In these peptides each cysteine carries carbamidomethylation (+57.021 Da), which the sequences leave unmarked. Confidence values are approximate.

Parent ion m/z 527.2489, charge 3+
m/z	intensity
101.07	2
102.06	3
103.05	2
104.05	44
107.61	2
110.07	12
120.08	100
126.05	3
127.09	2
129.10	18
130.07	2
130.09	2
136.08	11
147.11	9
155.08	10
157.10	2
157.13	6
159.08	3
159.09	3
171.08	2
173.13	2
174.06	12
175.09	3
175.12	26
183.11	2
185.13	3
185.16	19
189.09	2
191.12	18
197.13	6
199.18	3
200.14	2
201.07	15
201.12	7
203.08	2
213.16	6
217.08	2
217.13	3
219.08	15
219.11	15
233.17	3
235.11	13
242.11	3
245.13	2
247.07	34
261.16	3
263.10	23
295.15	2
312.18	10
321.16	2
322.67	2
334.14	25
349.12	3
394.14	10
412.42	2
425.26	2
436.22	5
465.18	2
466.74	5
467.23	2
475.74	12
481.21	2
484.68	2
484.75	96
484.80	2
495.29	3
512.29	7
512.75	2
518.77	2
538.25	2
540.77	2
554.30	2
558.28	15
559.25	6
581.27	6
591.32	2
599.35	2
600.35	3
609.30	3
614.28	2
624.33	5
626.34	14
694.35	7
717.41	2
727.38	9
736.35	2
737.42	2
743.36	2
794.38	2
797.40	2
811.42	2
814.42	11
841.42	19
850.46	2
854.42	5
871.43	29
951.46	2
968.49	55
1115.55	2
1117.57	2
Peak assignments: y1 = 175.12 | y2 = 312.18 | y3 = 425.26 | y4 = 512.29 | y5 = 626.34 | y6 = 727.38 | y7 = 814.42 | y8 = 871.43 | y8²⁺ = 436.22 | y9 = 968.49 | y9²⁺ = 484.75 | y10 = 1115.55 | y10²⁺ = 558.28 | b2 = 247.07 | b3 = 394.14 | b4 = 465.18 | y2-NH3 = 295.15 | y7-NH3 = 797.40 | y8-NH3 = 854.42 | y9-NH3 = 951.46 | y9-H2O²⁺ = 475.74 | a2 = 219.08 | PG-CO internal = 127.09 | PG internal = 155.08 | ST-H2O internal = 171.08 | SL-CO internal = 173.13 | SL-H2O internal = 183.11 | ST internal = 189.09 | FA-CO internal = 191.12 | SL internal = 201.12 | FP-CO internal = 217.13 | FA internal = 219.11 | DF-CO internal = 235.11 | PGS internal = 242.11 | FP internal = 245.13 | DF internal = 263.10 | DFA internal = 334.14 | imm(M) = 104.05 | imm(H) = 110.07 | imm(F) = 120.08
Leading candidate: MDFAFPGSTNSLHR, 99%
Modifications: none; Elemental formula: C69H102N20O21S; Matched intensity: 72%; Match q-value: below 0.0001; Observed mass: 1578.725 Da; Stretches of unproven order: M1-D2

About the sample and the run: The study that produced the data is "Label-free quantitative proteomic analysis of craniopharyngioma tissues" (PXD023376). Sample: Homo sapiens. Digestion of the proteins employed trypsin. Fragmentation by HCD; spectra measured on Q Exactive Plus.